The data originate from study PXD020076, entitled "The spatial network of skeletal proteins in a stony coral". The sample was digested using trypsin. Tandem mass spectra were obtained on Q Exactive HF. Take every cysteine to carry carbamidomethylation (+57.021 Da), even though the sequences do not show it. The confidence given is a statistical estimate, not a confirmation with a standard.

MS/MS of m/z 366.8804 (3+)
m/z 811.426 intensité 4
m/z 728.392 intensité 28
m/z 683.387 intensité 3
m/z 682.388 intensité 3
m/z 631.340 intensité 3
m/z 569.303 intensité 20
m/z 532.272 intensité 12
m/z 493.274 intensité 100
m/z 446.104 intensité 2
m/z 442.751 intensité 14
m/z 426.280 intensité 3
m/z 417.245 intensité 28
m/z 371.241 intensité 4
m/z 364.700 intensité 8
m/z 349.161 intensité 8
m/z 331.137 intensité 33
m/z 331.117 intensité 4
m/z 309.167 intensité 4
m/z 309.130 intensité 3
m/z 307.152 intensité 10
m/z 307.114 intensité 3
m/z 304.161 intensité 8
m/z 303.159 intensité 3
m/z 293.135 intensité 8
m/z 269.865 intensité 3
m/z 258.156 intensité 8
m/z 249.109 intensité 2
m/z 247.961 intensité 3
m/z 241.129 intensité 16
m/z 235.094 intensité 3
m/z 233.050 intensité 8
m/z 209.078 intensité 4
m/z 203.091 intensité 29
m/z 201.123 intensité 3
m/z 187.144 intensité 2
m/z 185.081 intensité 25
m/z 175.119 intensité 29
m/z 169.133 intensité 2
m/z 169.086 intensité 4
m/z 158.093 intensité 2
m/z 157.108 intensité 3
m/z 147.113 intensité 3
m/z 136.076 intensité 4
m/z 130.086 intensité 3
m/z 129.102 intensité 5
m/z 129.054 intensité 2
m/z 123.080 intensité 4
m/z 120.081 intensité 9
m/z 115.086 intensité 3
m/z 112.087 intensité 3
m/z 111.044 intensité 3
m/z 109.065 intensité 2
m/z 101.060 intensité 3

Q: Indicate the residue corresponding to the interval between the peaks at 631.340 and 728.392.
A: Taking the difference yields 97.052, in agreement with proline (P), residue mass 97.053.

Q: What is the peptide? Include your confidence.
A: LTRPVDLER, confident

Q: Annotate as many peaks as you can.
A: R-NH3 immonium (112.087); y1-H2O (157.108); y1-NH3 (158.093); y1 (175.119); a2 (187.144); TR internal (258.156); y2 (304.161); y6++ (364.700); b3 (371.241); y3 (417.245); y7++ (442.751); y8++ (493.274); y4 (532.272); y5 (631.340); b6 (682.388); y6 (728.392)